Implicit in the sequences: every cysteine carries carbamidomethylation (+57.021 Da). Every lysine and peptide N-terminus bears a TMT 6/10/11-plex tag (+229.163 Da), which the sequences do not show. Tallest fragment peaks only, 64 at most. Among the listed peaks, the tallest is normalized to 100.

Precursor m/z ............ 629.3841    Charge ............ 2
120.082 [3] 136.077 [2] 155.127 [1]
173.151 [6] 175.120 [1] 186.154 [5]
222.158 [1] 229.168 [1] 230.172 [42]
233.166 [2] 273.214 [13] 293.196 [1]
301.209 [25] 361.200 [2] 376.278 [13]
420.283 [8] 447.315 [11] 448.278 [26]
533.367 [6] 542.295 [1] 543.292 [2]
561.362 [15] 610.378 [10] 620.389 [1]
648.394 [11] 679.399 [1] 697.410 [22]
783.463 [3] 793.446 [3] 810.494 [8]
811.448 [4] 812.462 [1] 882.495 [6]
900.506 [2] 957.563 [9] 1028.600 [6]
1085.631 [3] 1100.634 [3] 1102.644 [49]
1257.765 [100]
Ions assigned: 376.278 (y1), 447.315 (y2), 610.378 (y3), 697.410 (y4), 810.494 (y5), 957.563 (y6), 301.209 (b1), 448.278 (b2), 561.362 (b3), 648.394 (b4), 882.495 (b6), 679.399 (y4-18), 793.446 (b5-18), 273.214 (a1), 420.283 (a2), 533.367 (a3), 1257.765 (p), 120.082 (imm F), 136.077 (imm Y), 230.172 (intact tag)
Hits: {"AFISYAK": 0.99}
Error: +0.2 ppm | Cleavages seen: 6 of 6 | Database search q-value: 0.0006 | Stretches of unproven order: none

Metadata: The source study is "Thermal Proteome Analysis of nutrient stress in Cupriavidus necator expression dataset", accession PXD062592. Sample organism: Cupriavidus necator H16. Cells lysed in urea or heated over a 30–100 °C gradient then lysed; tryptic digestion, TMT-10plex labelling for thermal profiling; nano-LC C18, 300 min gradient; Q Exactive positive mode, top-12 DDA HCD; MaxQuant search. Experimental condition: strain: H16; material: cells. Enzyme: trypsin. The measurements were made on Q Exactive. The software merged each recognised isotope cluster into one peak at charge 1.